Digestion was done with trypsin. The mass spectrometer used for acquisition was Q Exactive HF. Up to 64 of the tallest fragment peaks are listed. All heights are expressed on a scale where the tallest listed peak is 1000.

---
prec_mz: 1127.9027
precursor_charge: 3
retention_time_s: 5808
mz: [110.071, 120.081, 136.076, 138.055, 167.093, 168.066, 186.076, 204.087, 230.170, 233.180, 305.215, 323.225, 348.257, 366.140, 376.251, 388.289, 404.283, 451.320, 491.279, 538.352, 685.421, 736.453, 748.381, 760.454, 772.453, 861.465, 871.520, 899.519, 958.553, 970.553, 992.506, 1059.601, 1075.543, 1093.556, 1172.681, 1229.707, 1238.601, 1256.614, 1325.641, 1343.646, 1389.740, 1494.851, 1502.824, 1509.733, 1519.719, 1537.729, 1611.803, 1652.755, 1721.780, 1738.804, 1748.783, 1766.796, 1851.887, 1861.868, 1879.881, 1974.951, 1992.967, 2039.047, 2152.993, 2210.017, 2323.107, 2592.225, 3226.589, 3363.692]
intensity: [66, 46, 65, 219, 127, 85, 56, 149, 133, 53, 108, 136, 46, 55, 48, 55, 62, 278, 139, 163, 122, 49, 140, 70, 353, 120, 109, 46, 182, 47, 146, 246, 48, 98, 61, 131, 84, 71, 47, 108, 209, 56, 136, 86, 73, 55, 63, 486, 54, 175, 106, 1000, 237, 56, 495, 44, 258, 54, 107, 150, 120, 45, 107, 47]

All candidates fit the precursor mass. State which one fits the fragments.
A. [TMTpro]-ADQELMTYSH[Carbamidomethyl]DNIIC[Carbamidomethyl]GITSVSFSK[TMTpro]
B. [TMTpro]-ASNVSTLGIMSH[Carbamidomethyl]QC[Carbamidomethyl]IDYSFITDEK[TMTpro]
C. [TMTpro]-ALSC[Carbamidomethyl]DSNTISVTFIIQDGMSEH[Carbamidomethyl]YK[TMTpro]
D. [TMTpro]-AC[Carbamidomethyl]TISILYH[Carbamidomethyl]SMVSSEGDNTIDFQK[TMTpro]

A = [TMTpro]-ADQELMTYSH[Carbamidomethyl]DNIIC[Carbamidomethyl]GITSVSFSK[TMTpro]. Looking at matched b and y ions, we get 28 for A, 2 for B, 2 for C and 2 for D.

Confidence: 0.90
Assignments: y1 = 451.320; y2 = 538.352; y3 = 685.421; y4 = 772.453; y5 = 871.520; y6 = 958.553; y7 = 1059.601; y8 = 1172.681; y9 = 1229.707; y10 = 1389.740; y11 = 1502.824; y15 = 2039.047; b1 = 376.251; b2 = 491.279; b4 = 748.381; b5 = 861.465; b6 = 992.506; b7 = 1093.556; b8 = 1256.614; b9 = 1343.646; b10 = 1537.729; b11 = 1652.755; b12 = 1766.796; b13 = 1879.881; b14 = 1992.967; b15 = 2152.993; b16 = 2210.017; b17 = 2323.107; b7-H2O = 1075.543; b8-H2O = 1238.601; b9-H2O = 1325.641; b10-H2O = 1519.719; b12-H2O = 1748.783; b13-H2O = 1861.868; b14-H2O = 1974.951; b20-H2O = 2592.225; a1 = 348.257; a10 = 1509.733; a12 = 1738.804; a13 = 1851.887; imm(H) = 110.071; imm(F) = 120.081; imm(Y) = 136.076; cleaved tag = 305.215